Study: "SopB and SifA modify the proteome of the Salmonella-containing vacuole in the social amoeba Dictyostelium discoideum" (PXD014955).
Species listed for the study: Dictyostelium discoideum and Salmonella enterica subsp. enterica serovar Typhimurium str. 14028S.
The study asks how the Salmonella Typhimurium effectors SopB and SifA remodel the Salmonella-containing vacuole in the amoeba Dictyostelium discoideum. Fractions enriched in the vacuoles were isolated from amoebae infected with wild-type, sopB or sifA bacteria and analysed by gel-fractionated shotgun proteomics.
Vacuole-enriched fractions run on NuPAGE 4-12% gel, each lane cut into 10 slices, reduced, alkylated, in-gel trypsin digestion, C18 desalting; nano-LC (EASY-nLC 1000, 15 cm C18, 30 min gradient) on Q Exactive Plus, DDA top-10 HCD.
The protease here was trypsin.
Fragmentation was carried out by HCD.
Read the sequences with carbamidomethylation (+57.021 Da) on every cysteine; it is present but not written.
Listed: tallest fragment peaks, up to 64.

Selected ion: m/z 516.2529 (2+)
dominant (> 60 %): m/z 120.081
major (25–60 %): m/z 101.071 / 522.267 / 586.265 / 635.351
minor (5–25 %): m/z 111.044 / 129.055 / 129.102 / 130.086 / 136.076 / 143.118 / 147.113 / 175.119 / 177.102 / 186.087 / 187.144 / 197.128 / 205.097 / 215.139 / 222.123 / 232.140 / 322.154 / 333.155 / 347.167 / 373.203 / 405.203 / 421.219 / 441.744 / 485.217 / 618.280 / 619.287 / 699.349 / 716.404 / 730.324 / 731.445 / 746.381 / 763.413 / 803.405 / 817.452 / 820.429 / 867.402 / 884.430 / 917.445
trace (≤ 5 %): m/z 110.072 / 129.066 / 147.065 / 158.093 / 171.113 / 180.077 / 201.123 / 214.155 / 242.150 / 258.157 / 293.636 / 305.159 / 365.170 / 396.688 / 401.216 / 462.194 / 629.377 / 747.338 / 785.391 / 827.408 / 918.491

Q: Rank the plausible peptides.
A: FGQLTYM(+15.99)R
ID confidence: 99%

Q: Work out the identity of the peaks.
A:
- 101.07: imm(Q)
- 120.08: imm(F)
- 136.08: imm(Y)
- 158.09: y1-NH3
- 175.12: y1
- 177.10: a2
- 186.09: internal GQ
- 187.14: internal LT-CO
- 197.13: internal LT-H2O
- 205.10: b2
- 214.16: internal QL-CO
- 215.14: internal LT
- 242.15: internal QL
- 258.16: y2-CH4SO
- 293.64: y4²⁺
- 305.16: a3
- 322.15: y2
- 333.16: b3
- 405.20: y6-H2O²⁺
- 421.22: y3-CH4SO
- 485.22: y3
- 522.27: y4-CH4SO
- 586.27: y4
- 635.35: y5-CH4SO
- 699.35: y5
- 763.41: y6-CH4SO
- 820.43: y7-CH4SO
- 827.41: y6
- 867.40: y7-NH3
- 884.43: y7

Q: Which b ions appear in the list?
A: b2 and b3.

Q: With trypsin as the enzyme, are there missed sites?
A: None were missed.

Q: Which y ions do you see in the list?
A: y1, y2, y3, y4, y5, y6 and y7.